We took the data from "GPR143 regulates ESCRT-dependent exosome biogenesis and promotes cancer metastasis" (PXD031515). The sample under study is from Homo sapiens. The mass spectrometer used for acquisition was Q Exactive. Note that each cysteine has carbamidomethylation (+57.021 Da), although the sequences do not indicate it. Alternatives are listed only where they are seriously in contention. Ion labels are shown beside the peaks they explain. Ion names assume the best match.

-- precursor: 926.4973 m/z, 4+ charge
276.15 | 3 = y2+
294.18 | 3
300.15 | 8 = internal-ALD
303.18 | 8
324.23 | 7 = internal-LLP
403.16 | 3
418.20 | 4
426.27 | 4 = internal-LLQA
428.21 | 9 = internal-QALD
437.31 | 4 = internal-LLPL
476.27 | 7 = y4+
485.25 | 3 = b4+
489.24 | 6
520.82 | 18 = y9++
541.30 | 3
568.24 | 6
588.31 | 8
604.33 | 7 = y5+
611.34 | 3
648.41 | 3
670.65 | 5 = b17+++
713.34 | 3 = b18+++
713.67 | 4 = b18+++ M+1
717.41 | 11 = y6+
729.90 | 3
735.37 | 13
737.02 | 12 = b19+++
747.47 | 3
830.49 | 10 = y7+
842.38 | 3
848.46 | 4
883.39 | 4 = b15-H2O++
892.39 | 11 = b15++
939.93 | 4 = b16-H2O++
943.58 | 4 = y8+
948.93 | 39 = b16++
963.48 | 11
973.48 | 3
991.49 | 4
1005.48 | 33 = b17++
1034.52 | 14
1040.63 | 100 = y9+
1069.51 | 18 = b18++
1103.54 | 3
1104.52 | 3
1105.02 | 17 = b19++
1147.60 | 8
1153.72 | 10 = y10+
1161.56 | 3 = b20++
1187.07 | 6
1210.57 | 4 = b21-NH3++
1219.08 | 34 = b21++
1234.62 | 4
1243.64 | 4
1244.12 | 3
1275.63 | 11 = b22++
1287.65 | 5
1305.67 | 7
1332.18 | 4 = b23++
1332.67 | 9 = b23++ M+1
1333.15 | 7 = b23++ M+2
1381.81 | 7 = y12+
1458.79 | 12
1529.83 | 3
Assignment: HAYLQCM[Oxidation]LASYRGDTLLQALDLLPLLIQTVEK (firm, 99%)
Modifications: oxidation on M7
Cleavages seen: 16 of 31
From protein: Stalled ribosome sensor GCN1 (GCN1, Q92616)
Position in protein: 444-475